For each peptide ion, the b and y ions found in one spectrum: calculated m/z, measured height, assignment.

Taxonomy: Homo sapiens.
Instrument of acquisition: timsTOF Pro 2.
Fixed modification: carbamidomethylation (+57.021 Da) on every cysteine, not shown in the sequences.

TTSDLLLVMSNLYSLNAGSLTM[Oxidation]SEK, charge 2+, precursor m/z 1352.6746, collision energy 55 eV
611.27  999 [y5]
724.35  899 [y6]
1288.68  784 [b12]
744.41  761 [b7]
631.33  684 [b6]
868.41  622 [y8]
405.16  599 [b4]
1166.57  584 [y11]
939.45  569 [y9]
811.39  561 [y7]
1061.55  500 [b10]
843.48  438 [b8]
510.22  423 [y4]
276.16  415 [y2]
974.52  315 [b9]
518.25  307 [b5]
1416.67  184 [y13]
1053.49  161 [y10]
1253.60  77 [y12]

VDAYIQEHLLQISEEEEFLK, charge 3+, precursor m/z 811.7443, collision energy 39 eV
993.01  999 [y16^2+]
1087.52  845 [b18^2+]
712.38  819 [b12^2+]
1182.62  700 [b10]
794.39  598 [y6]
449.20  555 [b4]
1010.47  546 [y8]
1069.53  504 [b9]
1123.55  470 [y9]
923.44  461 [y7]
562.29  410 [b5]

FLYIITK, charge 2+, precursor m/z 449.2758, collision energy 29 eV
637.39  999 [y5]
750.48  439 [y6]
474.33  272 [y4]
361.24  244 [y3]
261.16  202 [b2]
248.16  190 [y2]
424.22  188 [b3]

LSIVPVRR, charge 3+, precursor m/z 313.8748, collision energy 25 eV
527.34  999 [y4]
264.17  362 [y4^2+]
413.77  242 [y7^2+]
626.41  232 [y5]
313.71  196 [y5^2+]
314.21  196 [b3]
510.33  188 [b5]
739.49  142 [y6]
430.29  132 [y3]
331.22  126 [y2]
370.25  70 [y6^2+]
609.40  15 [b6]
826.53  13 [y7]

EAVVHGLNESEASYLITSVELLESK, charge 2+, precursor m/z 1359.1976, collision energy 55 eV
820.43  999 [b8]
1005.55  975 [y9]
363.19  714 [y3]
589.36  630 [y5]
718.40  500 [y6]
1552.85  262 [y14]

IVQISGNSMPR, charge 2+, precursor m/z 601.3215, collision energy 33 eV
748.34  999 [y7]
341.22  538 [b3]
604.29  526 [y5]
272.17  506 [y2]
661.31  498 [y6]
861.42  465 [y8]
403.21  375 [y3]
490.24  367 [y4]
989.48  363 [y9]
541.33  330 [b5]
1088.55  220 [y10]

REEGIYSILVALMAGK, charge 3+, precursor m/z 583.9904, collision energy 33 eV
835.39  999 [b7]
590.33  863 [y6]
585.30  577 [b5]
689.40  544 [y7]
802.49  540 [y8]
275.17  508 [y3]
948.48  448 [b8]
748.36  440 [b6]
474.74  358 [b8^2+]
472.22  344 [b4]
418.20  301 [b7^2+]
406.21  294 [y4]
519.30  272 [y5]
345.20  265 [y7^2+]
1002.60  254 [y10]
1061.56  247 [b9]
458.29  233 [y9^2+]
415.19  158 [b3]
915.57  115 [y9]

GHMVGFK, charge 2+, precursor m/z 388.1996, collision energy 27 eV
482.22  999 [b5]
326.13  834 [b3]
425.20  782 [b4]
351.20  565 [y3]
450.27  452 [y4]
581.31  434 [y5]
718.37  348 [y6]

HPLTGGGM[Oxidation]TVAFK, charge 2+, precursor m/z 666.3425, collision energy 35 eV
984.48  999 [y10]
883.43  940 [y9]
826.41  764 [y8]
1097.57  729 [y11]
348.20  423 [b3]

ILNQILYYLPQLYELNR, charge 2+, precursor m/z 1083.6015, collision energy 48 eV
582.36  999 [b5]
1231.71  784 [b10]
1308.69  670 [y10]
1032.55  607 [y8]
1134.66  506 [b9]

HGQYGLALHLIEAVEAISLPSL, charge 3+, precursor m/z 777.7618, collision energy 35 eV
851.95  999 [b16^2+]
702.38  943 [b13^2+]
952.01  899 [b18^2+]
316.19  621 [y3]
751.91  505 [b14^2+]
908.49  505 [b17^2+]
816.43  494 [b15^2+]
429.27  472 [y4]
727.35  455 [b7]
666.86  450 [b12^2+]
1502.81  411 [b14]
543.23  344 [b5]
545.79  344 [b10^2+]
700.42  344 [y7]
656.32  333 [b6]
489.25  311 [b9^2+]
999.57  283 [y10]
1090.58  266 [b10]
840.44  244 [b8]
516.30  211 [y5]
977.50  61 [b9]

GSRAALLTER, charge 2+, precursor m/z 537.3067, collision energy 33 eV
518.29  999 [y4]
631.38  919 [y5]
899.49  792 [b9]
556.32  430 [b6]
669.40  362 [b7]
304.16  346 [y2]
405.21  290 [y3]
770.45  267 [b8]
443.24  247 [b5]

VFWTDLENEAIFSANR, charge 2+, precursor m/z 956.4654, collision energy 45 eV
707.38  999 [y6]
594.30  988 [y5]
1021.51  945 [y9]
649.30  817 [b5]
778.42  644 [y7]
1005.47  634 [b8]
762.38  548 [b6]
1150.55  365 [y10]
447.23  333 [y4]